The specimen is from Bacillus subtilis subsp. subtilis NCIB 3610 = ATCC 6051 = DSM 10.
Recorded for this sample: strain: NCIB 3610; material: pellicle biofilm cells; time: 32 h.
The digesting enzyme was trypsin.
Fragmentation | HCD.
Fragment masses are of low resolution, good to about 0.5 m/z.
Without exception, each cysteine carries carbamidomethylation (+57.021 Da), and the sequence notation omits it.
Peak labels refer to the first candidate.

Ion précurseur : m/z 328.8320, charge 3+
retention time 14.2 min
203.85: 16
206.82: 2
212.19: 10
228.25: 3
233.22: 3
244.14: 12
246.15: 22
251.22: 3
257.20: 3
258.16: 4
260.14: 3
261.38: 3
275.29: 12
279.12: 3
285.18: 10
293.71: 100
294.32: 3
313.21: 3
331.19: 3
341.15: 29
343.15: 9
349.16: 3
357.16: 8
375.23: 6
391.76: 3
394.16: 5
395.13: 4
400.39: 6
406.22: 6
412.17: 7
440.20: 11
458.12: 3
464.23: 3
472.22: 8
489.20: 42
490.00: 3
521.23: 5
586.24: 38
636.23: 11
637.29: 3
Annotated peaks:
275.29  y2
406.22  y3
203.85  y3 2+
521.23  y4
636.23  y5
400.39  y6 2+
349.16  b3
331.19  b3-H2O
637.29  y5 M+1
Sequence: GKYDDMKK (0.90)
Modifications: none; Calculated monoisotopic mass: 983.4746 Da; Precursor mass error: -0.5 ppm; Cleavages seen: 5 of 7; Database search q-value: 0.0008; Stretches of unproven order: G1-K2